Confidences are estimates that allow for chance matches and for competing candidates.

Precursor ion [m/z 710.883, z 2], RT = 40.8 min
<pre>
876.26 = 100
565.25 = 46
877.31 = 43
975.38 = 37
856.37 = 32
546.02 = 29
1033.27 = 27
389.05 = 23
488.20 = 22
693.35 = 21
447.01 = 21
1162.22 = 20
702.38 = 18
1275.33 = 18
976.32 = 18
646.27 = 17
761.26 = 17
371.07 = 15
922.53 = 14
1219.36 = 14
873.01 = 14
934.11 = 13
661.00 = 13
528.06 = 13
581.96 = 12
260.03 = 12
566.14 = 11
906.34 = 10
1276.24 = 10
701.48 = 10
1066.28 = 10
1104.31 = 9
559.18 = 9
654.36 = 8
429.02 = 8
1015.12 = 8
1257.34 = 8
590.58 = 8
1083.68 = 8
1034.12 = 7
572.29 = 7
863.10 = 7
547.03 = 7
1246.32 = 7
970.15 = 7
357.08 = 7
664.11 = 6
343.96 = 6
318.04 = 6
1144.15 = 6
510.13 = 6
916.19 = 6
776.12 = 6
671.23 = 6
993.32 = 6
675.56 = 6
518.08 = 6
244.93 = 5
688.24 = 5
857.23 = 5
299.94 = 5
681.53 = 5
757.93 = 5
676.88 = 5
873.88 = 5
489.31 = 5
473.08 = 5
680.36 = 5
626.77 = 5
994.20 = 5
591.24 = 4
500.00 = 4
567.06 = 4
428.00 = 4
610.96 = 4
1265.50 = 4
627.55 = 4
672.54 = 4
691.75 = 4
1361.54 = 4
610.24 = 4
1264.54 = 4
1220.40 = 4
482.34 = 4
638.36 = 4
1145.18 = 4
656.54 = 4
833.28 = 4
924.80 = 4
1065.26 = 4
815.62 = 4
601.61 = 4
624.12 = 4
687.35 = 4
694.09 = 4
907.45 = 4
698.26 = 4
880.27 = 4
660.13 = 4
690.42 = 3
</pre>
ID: RAAEILSDNIYR [0.98]
Mods: none
Theoretical neutral mass: 1419.7470 Da
Share of listed intensity explained: 12%
Bond coverage: 5 of 11
Neutral mass: 1419.751 Da
Residues the ladder does not order: A2-L6, N9-I10, Y11-R12
Marked peaks:
  565.25 y4
  856.37 b8
  566.14 y4 M+1
  654.36 b6
  429.02 b8^2+
  1083.68 b10
  857.23 b8 M+1
  680.36 y5
  1264.54 y11

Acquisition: Enzyme used for proteolysis: trypsin. These are CID spectra. The fragment scans are low resolution (about ±0.5 m/z).